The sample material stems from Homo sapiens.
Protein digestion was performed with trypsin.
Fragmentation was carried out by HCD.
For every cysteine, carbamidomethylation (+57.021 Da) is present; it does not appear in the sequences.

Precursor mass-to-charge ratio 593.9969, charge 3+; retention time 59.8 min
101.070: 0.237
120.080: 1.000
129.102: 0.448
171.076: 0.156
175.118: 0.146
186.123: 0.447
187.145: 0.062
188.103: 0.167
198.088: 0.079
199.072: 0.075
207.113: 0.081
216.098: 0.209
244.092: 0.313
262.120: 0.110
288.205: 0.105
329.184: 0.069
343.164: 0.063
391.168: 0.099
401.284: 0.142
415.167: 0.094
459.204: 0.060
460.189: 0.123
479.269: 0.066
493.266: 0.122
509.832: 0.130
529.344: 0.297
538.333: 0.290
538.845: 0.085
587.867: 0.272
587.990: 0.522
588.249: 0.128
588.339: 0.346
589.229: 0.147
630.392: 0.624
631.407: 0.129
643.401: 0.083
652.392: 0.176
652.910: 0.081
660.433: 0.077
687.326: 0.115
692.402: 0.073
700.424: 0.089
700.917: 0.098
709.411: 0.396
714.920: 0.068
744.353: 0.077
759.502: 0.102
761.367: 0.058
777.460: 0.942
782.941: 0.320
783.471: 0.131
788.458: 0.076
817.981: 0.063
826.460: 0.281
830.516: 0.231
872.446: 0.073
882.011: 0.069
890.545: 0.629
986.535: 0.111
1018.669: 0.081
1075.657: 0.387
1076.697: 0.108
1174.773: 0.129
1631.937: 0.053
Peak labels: {"y1": 175.118, "y2": 288.205, "y3": 401.284, "y4": 529.344, "y5": 630.392, "y6": 777.460, "y7": 890.545, "y9": 1075.657, "y9²⁺": 538.333, "y10²⁺": 587.867, "y11²⁺": 652.392, "y12²⁺": 709.411, "y13²⁺": 782.941, "y14²⁺": 826.460, "b2": 216.098, "b2-H2O": 198.088, "b2-NH3": 199.072, "b5-NH3": 589.229, "a1": 101.070, "a2": 188.103, "prec-H2O³⁺": 587.990, "int. GK": 186.123, "int. NE": 244.092, "int. FN": 262.120, "Imm-F": 120.080}
Peptide matches:
  QSFNEVGKLFTQILR [confident, 99%]
Modified residues: none
Molecular formula: C81H130N22O23
Theoretical neutral mass: 1778.9679 Da
Mass error: +0.5 ppm
Bonds covered: 13 of 14
Protein's organism: Homo sapiens
Residues the ladder does not order: G7-K8